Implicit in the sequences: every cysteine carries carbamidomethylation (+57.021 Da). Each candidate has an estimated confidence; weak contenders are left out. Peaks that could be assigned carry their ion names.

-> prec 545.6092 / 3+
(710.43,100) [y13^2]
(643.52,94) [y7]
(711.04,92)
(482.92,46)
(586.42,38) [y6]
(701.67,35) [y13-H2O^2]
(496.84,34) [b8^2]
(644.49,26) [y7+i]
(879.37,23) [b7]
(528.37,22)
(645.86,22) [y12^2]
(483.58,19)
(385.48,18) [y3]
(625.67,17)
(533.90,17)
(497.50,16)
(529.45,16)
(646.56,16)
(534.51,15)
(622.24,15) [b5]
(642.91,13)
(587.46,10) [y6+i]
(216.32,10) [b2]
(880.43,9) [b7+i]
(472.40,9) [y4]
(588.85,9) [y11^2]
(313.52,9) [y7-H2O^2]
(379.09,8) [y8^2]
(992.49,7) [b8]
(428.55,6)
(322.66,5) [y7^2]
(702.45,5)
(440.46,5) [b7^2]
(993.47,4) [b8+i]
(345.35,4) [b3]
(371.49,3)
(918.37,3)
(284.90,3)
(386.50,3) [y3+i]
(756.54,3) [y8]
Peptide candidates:
1) SQENYKEIGGGSPLR (99%)
Modified residues: none
Formula: C69H111N21O25
Monoisotopic mass: 1633.8060 Da
Intensity explained: 62%
Backbone bonds with an ion: 9 of 14
Observed mass: 1633.806 Da

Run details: Organisms in this study: Synechococcus sp. and Picosynechococcus sp. PCC 7002. Experimental condition: strain: PCC 7002; material: cells; medium: A+ medium, 37 °C, continuous light; treatment: biotin-phenol 2.5 mM 30 min then H2O2 10 mM 1 min (APEX2 labelling); extract: streptavidin enrichment of biotinylated proteins, on-bead trypsin digest. Peptides were produced with trypsin as the protease. The instrument used was Q Exactive HF-X. Fragment tolerance: 0.5 m/z.